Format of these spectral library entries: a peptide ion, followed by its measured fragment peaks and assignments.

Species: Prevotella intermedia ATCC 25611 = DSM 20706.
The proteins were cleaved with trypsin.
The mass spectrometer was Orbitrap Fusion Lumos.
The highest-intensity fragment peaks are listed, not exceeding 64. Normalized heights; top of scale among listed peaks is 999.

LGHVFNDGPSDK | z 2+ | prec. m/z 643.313
102.055   103 / 110.071   429 imm. H
127.086   51 / 129.102   361 y1-H2O
130.086   132 y1-NH3 / 136.076   125
143.118   58 a2 / 147.113   305 y1
159.076   287 / 169.586   60
170.092   136 / 178.246   190
187.072   125 / 195.088   179 internal-GH
197.128   81 / 198.087   81
209.140   118 internal-HV-CO / 226.118   78
237.135   228 internal-HV / 253.094   70
262.140   260 y2 / 266.096   60
267.109   83 / 270.109   66 internal-DGP
288.119   737 / 290.161   102 b3-H2O
294.157   102 internal-GHV / 308.172   948 b3
332.122   67 / 379.246   131 a4
401.203   90 / 407.241   312 b4
416.473   74 / 427.157   86
446.226   160 y4 / 456.150   70
486.295   65 / 503.247   501 y5
541.265   149 / 543.312   157
550.265   68 / 554.307   71 b5
558.261   608 y10^2 / 586.771   367 y11^2
611.885   74 / 615.311   442
618.273   150 y6 / 633.317   100
634.309   107 precursor-H2O^2 / 715.282   69
729.396   118 / 732.317   238 y7
748.344   88 / 778.374   916
783.377   123 b7 / 879.384   999 y8
885.378   68 / 891.458   274
965.576   63 / 973.460   81
978.454   690 y9 / 1012.309   63
1089.499   67 / 1296.341   67
Estimated confidence: near certain, 99%